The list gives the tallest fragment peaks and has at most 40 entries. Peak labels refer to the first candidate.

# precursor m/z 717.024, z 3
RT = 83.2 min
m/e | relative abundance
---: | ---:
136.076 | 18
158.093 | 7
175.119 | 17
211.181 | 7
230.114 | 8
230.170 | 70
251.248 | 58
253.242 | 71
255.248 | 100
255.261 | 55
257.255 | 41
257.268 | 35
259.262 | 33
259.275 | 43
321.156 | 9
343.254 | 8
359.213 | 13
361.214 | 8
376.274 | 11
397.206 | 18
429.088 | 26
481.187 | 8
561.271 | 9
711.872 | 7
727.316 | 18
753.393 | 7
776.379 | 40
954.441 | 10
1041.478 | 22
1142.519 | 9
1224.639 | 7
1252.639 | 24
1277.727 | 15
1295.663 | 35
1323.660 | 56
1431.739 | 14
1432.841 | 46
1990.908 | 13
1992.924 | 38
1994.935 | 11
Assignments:
| m/z | ion |
|---|---|
| 175.119 | y1 |
| 727.316 | y5 |
| 954.441 | y8 |
| 1041.478 | y9 |
| 1142.519 | y10 |
| 359.213 | b1 |
| 397.206 | b4(2+) |
| 1252.639 | b9 |
| 1323.660 | b10 |
| 711.872 | b11(2+) |
| 158.093 | y1-17 |
| 321.156 | y2-17 |
| 481.187 | y3-17 |
| 776.379 | b4-17 |
| 753.393 | b12-18(2+) |
| 1224.639 | a9 |
| 136.076 | Imm-Y |
| 230.170 | whole tag |
Ranked matches:
* (tmt)-EYRDLTTSGAVTQC(cam)YR 99%
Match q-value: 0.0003; From protein: 60S ribosomal protein L18a (A0A3Q2DED9); Location: 96-111; Species: Cyprinodon variegatus; Measured neutral mass: 2148.050 Da; Residues whose order the peaks leave open: Y2-D4, L5-T6, T12-Y15

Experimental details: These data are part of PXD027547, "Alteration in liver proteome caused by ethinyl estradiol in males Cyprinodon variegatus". The sample was sourced from Cyprinodon variegatus. Sample details: run type: fraction series; material: liver; sex: male; TMT mix: 5 ethinyl estradiol 100 ng/L pools and 5 solvent control (DMSO) pools; time: 7 days exposure. Enzyme: trypsin. Acquisition was done on LTQ Orbitrap Elite.